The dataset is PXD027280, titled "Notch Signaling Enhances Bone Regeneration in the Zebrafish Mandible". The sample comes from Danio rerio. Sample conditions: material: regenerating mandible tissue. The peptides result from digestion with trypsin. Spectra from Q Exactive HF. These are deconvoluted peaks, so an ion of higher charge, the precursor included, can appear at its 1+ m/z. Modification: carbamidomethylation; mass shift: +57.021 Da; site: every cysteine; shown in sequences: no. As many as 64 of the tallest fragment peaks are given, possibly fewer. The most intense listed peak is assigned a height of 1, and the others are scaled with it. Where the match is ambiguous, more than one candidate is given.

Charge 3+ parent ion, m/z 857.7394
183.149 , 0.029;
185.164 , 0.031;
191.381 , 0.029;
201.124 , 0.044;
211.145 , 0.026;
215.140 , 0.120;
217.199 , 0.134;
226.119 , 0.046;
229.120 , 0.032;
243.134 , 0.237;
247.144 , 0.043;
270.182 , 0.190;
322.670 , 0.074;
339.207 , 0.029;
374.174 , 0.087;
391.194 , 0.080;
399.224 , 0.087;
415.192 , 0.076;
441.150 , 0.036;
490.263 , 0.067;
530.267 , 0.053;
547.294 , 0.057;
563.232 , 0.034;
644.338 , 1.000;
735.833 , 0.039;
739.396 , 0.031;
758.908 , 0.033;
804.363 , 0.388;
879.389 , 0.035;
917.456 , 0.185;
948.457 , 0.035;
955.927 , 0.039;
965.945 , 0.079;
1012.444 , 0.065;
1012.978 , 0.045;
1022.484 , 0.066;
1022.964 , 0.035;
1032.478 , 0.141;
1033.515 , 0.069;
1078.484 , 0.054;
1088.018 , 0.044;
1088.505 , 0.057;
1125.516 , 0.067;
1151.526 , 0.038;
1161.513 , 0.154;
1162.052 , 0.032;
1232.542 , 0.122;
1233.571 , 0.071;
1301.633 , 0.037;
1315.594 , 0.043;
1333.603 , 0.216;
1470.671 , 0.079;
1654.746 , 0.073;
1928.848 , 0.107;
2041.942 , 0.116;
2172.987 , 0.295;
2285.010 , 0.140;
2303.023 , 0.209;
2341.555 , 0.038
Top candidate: GVIEMLEESLHTAEDLCPGVTDR, 0.99
Modified residues: only the fixed ones
Monoisotopic mass: 2570.1993 Da
Bonds covered: 15 of 22
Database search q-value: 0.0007
From protein: non-specific serine/threonine protein kinase (stk26, B1WB98)
Protein positions: 375-397
Taxon: Danio rerio
Residues the ladder does not order: G1-I3, E7-L10, T21-R23
Fragment annotation:
183.149 , 0.029 = unassigned;
185.164 , 0.031 = unassigned;
191.381 , 0.029 = unassigned;
201.124 , 0.044 = internal-SL;
211.145 , 0.026 = unassigned;
215.140 , 0.120 = internal-IE-28;
217.199 , 0.134 = unassigned;
226.119 , 0.046 = unassigned;
229.120 , 0.032 = internal-DL;
243.134 , 0.237 = internal-IE;
247.144 , 0.043 = unassigned;
270.182 , 0.190 = b3;
322.670 , 0.074 = y6^2;
339.207 , 0.029 = unassigned;
374.174 , 0.087 = y3-17;
391.194 , 0.080 = y3;
399.224 , 0.087 = b4;
415.192 , 0.076 = unassigned;
441.150 , 0.036 = unassigned;
490.263 , 0.067 = y4;
530.267 , 0.053 = b5;
547.294 , 0.057 = y5;
563.232 , 0.034 = unassigned;
644.338 , 1.000 = y6;
735.833 , 0.039 = y13^2;
739.396 , 0.031 = unassigned;
758.908 , 0.033 = unassigned;
804.363 , 0.388 = y7;
879.389 , 0.035 = unassigned;
917.456 , 0.185 = y8;
948.457 , 0.035 = unassigned;
955.927 , 0.039 = y17-18^2;
965.945 , 0.079 = unassigned;
1012.444 , 0.065 = unassigned;
1012.978 , 0.045 = b18^2;
1022.484 , 0.066 = unassigned;
1022.964 , 0.035 = unassigned;
1032.478 , 0.141 = y9;
1033.515 , 0.069 = unassigned;
1078.484 , 0.054 = y19-17^2;
1088.018 , 0.044 = unassigned;
1088.505 , 0.057 = unassigned;
1125.516 , 0.067 = unassigned;
1151.526 , 0.038 = y20^2;
1161.513 , 0.154 = y10;
1162.052 , 0.032 = unassigned;
1232.542 , 0.122 = y11;
1233.571 , 0.071 = unassigned;
1301.633 , 0.037 = unassigned;
1315.594 , 0.043 = y12-18;
1333.603 , 0.216 = y12;
1470.671 , 0.079 = y13;
1654.746 , 0.073 = b15;
1928.848 , 0.107 = y17;
2041.942 , 0.116 = y18;
2172.987 , 0.295 = y19;
2285.010 , 0.140 = y20-17;
2303.023 , 0.209 = unassigned;
2341.555 , 0.038 = unassigned